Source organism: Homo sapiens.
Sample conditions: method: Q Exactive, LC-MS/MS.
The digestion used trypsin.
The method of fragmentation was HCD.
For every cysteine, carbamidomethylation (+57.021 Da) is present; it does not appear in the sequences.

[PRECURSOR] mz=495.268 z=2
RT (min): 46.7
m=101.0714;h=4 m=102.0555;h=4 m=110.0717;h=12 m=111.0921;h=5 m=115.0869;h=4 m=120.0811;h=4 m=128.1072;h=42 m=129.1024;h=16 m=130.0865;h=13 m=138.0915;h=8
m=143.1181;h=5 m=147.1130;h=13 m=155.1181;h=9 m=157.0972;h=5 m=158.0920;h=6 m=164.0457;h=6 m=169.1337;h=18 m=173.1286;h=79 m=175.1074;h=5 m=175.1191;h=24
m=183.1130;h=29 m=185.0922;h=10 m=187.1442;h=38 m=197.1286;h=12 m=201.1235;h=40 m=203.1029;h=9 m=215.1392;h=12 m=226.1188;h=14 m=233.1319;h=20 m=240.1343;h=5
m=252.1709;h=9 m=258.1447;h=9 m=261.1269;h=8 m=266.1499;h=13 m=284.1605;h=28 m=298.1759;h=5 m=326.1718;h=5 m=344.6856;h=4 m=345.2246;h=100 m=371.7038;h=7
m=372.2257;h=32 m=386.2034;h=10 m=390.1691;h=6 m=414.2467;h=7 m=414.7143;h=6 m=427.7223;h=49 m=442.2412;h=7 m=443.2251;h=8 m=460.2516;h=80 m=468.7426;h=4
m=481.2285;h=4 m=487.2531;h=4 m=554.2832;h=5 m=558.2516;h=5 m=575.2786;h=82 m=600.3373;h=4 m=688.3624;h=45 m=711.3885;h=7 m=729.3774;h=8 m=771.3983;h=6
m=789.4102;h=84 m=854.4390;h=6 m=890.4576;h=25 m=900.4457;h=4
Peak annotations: 158.0920 y1-NH3 | 173.1286 a2 | 175.1074 int(TT-CO) | 175.1191 y1 | 183.1130 b2-H2O | 185.0922 int(TT-H2O) | 187.1442 int(TL-CO) | 197.1286 int(TL-H2O) | 201.1235 b2 | 203.1029 int(TT) | 215.1392 int(TL) | 284.1605 b3-H2O | 344.6856 y6(2+) | 345.2246 y3 | 386.2034 y7-H2O(2+) | 442.2412 y4-H2O | 443.2251 y4-NH3 | 460.2516 y4 | 558.2516 y5-NH3 | 575.2786 y5 | 688.3624 y6 | 771.3983 y7-H2O | 789.4102 y7 | 890.4576 y8
Ranked matches:
  VTTLDN(deam)GLR, probability 99%
Calculated mass: 988.5189 Da; Protein: Mitochondrial-processing peptidase subunit alpha (PMPCA, Q10713); Position in protein: 69-77